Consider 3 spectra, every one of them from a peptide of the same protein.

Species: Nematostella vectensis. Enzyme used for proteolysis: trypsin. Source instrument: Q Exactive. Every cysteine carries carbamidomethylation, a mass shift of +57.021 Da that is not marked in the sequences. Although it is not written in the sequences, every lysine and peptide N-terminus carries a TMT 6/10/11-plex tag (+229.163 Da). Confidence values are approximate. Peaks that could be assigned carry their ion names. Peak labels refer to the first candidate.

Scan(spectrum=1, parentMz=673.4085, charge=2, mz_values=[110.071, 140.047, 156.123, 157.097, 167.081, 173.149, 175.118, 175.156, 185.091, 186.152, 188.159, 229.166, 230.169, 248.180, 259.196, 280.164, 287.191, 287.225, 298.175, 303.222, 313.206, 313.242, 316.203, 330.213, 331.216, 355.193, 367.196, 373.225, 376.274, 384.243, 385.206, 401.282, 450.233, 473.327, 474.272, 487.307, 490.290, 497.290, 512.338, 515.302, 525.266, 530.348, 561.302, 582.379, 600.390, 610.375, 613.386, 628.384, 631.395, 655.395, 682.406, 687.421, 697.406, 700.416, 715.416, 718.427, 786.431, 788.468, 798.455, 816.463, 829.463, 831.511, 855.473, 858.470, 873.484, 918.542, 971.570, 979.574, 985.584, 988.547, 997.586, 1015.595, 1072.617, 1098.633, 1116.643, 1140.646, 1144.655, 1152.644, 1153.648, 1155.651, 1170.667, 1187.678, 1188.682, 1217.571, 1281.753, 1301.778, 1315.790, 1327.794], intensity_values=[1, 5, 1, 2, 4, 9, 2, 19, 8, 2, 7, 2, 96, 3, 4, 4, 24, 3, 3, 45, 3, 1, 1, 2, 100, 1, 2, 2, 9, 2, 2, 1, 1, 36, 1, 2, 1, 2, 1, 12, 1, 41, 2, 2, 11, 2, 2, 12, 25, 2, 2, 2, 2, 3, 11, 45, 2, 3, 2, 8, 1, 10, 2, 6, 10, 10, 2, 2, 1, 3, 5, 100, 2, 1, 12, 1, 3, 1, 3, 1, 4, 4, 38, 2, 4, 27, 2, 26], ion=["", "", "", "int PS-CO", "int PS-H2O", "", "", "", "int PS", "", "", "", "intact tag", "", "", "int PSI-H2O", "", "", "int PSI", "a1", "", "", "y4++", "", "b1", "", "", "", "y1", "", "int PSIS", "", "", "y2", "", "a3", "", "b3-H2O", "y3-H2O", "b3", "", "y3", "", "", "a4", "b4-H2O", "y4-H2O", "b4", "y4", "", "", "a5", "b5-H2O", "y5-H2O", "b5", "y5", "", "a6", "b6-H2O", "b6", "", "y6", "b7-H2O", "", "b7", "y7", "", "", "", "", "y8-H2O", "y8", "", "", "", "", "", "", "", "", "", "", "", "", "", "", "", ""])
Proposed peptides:
- TPSISTGPK | confident, 99%

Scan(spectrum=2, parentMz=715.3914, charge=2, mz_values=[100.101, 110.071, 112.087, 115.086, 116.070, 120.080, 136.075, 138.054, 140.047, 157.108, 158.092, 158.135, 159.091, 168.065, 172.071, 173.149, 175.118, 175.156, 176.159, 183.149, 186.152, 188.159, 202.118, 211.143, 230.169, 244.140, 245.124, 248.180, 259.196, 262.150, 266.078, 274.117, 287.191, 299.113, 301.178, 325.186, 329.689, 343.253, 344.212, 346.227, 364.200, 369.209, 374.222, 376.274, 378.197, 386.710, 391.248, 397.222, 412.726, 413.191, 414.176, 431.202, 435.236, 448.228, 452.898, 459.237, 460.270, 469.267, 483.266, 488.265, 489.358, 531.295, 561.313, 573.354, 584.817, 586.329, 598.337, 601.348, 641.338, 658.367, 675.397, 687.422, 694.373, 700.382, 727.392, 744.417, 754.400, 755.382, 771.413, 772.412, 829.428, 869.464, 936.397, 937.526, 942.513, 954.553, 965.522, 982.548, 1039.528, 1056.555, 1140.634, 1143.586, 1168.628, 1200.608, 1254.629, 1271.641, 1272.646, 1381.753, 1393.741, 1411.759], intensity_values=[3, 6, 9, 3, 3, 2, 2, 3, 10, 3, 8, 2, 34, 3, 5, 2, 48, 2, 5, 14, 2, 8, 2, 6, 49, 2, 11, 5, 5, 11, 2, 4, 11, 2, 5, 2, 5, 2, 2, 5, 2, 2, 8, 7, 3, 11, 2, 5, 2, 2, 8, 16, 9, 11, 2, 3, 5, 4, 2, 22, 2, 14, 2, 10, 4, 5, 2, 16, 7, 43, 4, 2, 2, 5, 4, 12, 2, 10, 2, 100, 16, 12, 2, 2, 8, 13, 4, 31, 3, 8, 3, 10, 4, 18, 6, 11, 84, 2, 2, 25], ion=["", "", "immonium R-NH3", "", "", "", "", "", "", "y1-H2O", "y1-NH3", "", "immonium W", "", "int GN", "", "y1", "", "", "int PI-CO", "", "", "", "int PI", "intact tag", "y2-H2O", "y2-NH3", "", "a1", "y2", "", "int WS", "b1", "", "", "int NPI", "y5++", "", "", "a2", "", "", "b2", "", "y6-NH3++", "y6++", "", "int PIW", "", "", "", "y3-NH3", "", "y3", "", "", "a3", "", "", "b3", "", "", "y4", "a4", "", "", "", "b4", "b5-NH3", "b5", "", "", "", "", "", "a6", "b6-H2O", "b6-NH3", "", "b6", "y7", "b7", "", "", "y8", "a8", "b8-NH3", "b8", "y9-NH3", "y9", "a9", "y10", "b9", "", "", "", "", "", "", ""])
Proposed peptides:
- GSNLGNPIWSR | confident, 99%

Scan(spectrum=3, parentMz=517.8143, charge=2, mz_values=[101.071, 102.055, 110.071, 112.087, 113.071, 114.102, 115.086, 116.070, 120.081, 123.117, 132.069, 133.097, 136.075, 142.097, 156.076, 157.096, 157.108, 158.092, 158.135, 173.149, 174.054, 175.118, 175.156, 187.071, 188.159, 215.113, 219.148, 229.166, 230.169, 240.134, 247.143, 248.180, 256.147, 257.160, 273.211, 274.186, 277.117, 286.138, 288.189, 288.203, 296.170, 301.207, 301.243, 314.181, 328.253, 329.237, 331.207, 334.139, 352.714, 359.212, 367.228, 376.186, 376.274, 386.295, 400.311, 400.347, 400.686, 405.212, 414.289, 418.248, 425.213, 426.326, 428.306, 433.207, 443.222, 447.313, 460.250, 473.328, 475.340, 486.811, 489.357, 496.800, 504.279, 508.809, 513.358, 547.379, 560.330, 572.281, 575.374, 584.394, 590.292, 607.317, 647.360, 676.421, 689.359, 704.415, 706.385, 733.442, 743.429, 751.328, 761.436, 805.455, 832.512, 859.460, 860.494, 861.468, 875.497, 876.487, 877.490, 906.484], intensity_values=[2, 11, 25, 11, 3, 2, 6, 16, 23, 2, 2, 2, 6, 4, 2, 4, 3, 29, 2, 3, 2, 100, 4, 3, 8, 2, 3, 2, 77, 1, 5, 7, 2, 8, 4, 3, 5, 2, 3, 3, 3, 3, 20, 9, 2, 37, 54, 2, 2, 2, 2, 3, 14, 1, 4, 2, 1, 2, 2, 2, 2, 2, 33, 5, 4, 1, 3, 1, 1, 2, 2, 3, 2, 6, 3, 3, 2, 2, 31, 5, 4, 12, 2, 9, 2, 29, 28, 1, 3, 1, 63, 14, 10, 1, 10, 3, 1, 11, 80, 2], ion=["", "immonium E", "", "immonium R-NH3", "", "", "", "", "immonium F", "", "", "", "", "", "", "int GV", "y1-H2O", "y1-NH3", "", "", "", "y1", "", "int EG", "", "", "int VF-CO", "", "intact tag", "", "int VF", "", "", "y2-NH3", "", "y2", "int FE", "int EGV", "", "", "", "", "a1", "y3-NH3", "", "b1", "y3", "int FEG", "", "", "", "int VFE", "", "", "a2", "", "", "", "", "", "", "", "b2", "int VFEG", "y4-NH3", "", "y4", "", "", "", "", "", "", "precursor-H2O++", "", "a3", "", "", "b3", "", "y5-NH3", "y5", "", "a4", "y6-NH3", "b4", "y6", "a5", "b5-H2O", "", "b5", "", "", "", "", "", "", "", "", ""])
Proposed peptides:
- VVFEGVR | confident, 99%

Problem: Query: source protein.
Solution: Uncharacterized protein (NEMVEDRAFT_v1g198667, A7RL30).